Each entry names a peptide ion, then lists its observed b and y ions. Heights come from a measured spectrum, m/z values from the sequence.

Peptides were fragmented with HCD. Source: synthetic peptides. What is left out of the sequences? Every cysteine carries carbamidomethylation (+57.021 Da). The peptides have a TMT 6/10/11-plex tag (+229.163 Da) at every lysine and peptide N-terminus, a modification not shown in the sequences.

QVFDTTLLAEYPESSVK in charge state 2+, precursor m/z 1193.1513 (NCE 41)
358.229; 100 [b1]
376.276; 47 [y1]
457.297; 39 [b2]
475.344; 14 [y2]
562.376; 11 [y3]
604.366; 14 [b3]
649.408; 16 [y4]
719.393; 48 [b4]
778.451; 2 [y5]
820.440; 11 [b5]
875.504; 23 [y6]
921.488; 17 [b6]
1034.572; 12 [b7]
1038.567; 5 [y7]
1147.656; 5 [b8]
1167.609; 2 [y8]
1218.693; 2 [b9]
1238.647; 2 [y9]
1347.736; 1 [b10]

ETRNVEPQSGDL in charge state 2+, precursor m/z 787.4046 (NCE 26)
247.129; 1 [y2]
359.213; 7 [b1]
391.182; 1 [y4]
479.761; 11 [b6^2+]
528.288; 1 [b7^2+]
592.317; 12 [b8^2+]
616.294; 25 [y6]
635.833; 10 [b9^2+]
664.344; 7 [b10^2+]
721.857; 100 [b11^2+]
730.405; 1 [b4]
745.336; 2 [y7]
829.473; 4 [b5]
958.516; 19 [b6]
1183.627; 2 [b8]
1215.596; 4 [y11]

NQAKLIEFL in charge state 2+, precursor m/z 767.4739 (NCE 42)
132.102; 4 [y1]
279.170; 8 [y2]
344.213; 46 [b1]
450.787; 100 [b4^2+]
472.272; 42 [b2]
507.329; 87 [b5^2+]
543.309; 35 [b3]
563.871; 47 [b6^2+]
628.392; 43 [b7^2+]
701.927; 5 [b8^2+]
900.567; 6 [b4]
991.639; 3 [y6]
1013.651; 4 [b5]
1062.676; 3 [y7]
1126.735; 1 [b6]
1190.735; 1 [y8]
1255.777; 1 [b7]

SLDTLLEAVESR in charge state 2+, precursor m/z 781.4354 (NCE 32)
175.119; 23 [y1]
262.151; 100 [y2]
317.202; 26 [b1]
391.194; 5 [y3]
430.286; 16 [b2]
490.262; 4 [y4]
545.313; 88 [b3]
561.299; 39 [y5]
646.361; 15 [b4]
690.342; 10 [y6]
759.445; 44 [b5]
803.426; 12 [y7]
872.529; 19 [b6]
916.510; 6 [y8]
1001.572; 26 [b7]
1017.557; 45 [y9]
1072.609; 17 [b8]
1132.584; 11 [y10]
1171.677; 11 [b9]
1245.668; 9 [y11]
1300.720; 22 [b10]
1387.752; 5 [b11]

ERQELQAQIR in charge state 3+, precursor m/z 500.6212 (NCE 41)
175.119; 100 [y1]
258.161; 20 [b2^2+]
288.203; 14 [y2]
322.190; 6 [b3^2+]
359.213; 17 [b1]
386.711; 27 [b4^2+]
416.262; 14 [y3]
443.253; 18 [b5^2+]
487.299; 46 [y4]
507.283; 69 [b6^2+]
515.314; 20 [b2]
542.801; 32 [b7^2+]
571.325; 7 [y9^2+]
606.830; 30 [b8^2+]
615.357; 37 [y5]
728.441; 24 [y6]
772.415; 6 [b4]
857.484; 12 [y7]
885.499; 5 [b5]
985.543; 12 [y8]
1013.558; 5 [b6]
1084.595; 9 [b7]
1212.653; 3 [b8]

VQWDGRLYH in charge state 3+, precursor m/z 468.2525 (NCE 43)
156.077; 100 [y1]
319.140; 10 [y2]
323.177; 8 [y5^2+]
329.239; 45 [b1]
432.224; 3 [y3]
457.297; 36 [b2]
486.267; 22 [b6^2+]
542.809; 3 [b7^2+]
643.377; 4 [b3]
645.347; 10 [y5]
758.403; 24 [b4]
760.374; 9 [y6]
815.425; 7 [b5]
946.453; 4 [y7]
1074.512; 1 [y8]

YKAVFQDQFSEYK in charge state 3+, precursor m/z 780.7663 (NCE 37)
375.749; 8 [b2^2+]
376.276; 23 [y1]
393.234; 6 [b1]
411.268; 20 [b3^2+]
460.802; 36 [b4^2+]
534.336; 21 [b5^2+]
539.339; 36 [y2]
598.366; 24 [b6^2+]
655.879; 100 [b7^2+]
668.382; 22 [y3]
719.908; 43 [b8^2+]
750.491; 9 [b2]
755.414; 57 [y4]
793.443; 9 [b9^2+]
821.529; 15 [b3]
836.959; 6 [b10^2+]
901.480; 8 [b11^2+]
902.482; 33 [y5]
920.597; 13 [b4]
974.533; 4 [y12^2+]
1030.541; 17 [y6]
1067.665; 10 [b5]
1145.568; 16 [y7]
1195.724; 5 [b6]
1273.626; 6 [y8]
1310.751; 13 [b7]
1420.695; 8 [y9]
1438.809; 3 [b8]
1519.763; 2 [y10]
1590.800; 1 [y11]

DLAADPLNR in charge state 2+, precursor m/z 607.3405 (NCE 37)
175.119; 14 [y1]
289.162; 2 [y2]
345.197; 20 [b1]
458.281; 10 [b2]
499.299; 100 [y4]
529.318; 13 [b3]
600.355; 9 [b4]
715.382; 45 [b5]
756.400; 1 [y7]
869.484; 3 [y8]

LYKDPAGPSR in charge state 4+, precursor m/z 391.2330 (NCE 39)
175.119; 40 [y1]
180.106; 6 [y3^2+]
262.151; 18 [y2]
292.661; 7 [y6^2+]
359.204; 18 [y3]
416.225; 80 [y4]
432.291; 26 [b3^2+]
487.262; 46 [y5]
489.805; 100 [b4^2+]
506.318; 7 [b2]
584.315; 44 [y6]

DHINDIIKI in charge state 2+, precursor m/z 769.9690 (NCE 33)
345.197; 90 [b1]
482.256; 54 [b2]
489.360; 52 [y2]
595.340; 36 [b3]
597.874; 16 [y8^2+]
602.444; 36 [y3]
704.422; 100 [b8^2+]
709.383; 21 [b4]
715.528; 66 [y4]
824.410; 79 [b5]
830.555; 18 [y5]
937.494; 19 [b6]
944.598; 50 [y6]
1050.578; 21 [b7]
1057.682; 26 [y7]
1194.741; 37 [y8]